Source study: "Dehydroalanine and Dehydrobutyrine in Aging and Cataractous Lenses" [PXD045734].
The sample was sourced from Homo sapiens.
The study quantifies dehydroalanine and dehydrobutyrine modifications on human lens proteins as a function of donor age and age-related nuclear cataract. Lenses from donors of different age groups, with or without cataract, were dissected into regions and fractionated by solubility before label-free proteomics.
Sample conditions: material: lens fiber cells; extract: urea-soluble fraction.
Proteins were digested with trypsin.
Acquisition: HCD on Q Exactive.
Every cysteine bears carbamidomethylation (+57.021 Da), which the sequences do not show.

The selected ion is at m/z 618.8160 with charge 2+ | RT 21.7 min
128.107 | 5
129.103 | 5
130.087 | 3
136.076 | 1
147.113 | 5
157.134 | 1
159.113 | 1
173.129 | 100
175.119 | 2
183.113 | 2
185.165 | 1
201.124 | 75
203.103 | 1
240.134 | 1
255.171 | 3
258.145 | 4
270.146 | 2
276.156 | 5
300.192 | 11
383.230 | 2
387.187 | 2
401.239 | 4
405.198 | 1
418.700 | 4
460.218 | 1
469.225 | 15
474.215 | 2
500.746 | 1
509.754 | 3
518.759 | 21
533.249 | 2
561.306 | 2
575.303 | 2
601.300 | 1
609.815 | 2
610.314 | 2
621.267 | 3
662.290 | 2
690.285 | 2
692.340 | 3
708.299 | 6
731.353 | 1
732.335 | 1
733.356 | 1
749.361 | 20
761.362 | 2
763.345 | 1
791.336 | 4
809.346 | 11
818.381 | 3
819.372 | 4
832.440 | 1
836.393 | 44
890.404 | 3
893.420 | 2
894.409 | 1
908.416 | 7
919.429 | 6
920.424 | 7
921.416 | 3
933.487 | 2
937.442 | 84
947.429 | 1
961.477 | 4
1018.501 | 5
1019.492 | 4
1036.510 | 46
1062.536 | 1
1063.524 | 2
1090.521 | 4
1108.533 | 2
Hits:
1. SIVTSGMREEK (confidence 0.99)
Chemical formula: C50H89N15O19S
Calculated mass: 1235.6180 Da
Error: -0.4 ppm
Share of listed intensity explained: 87%
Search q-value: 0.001
From protein: Filensin (BFSP1, Q12934)
Residues: 201-211
Taxon: Homo sapiens
Cleavage: one end was not made by the enzyme
Order taken from the database: none
Ions assigned: 129.103 y1-H2O; 130.087 y1-NH3; 147.113 y1; 173.129 a2; 183.113 b2-H2O; 201.124 b2; 258.145 y2-H2O; 276.156 y2; 300.192 b3; 383.230 b4-H2O; 387.187 y3-H2O; 401.239 b4; 405.198 y3; 418.700 y7++; 460.218 y8-H2O++; 469.225 y8++; 474.215 int GMRE; 509.754 y9-H2O++; 518.759 y9++; 561.306 y4; 575.303 y10++; 609.815 precursor-H2O++; 610.314 precursor-H2O++ M+1; 692.340 y5; 731.353 y6-H2O; 732.335 y6-NH3; 749.361 y6; 818.381 y7-H2O; 819.372 y7-NH3; 832.440 b8; 836.393 y7; 919.429 y8-H2O; 920.424 y8-NH3; 933.487 a9; 937.442 y8; 961.477 b9; 1018.501 y9-H2O; 1019.492 y9-NH3; 1036.510 y9; 1090.521 b10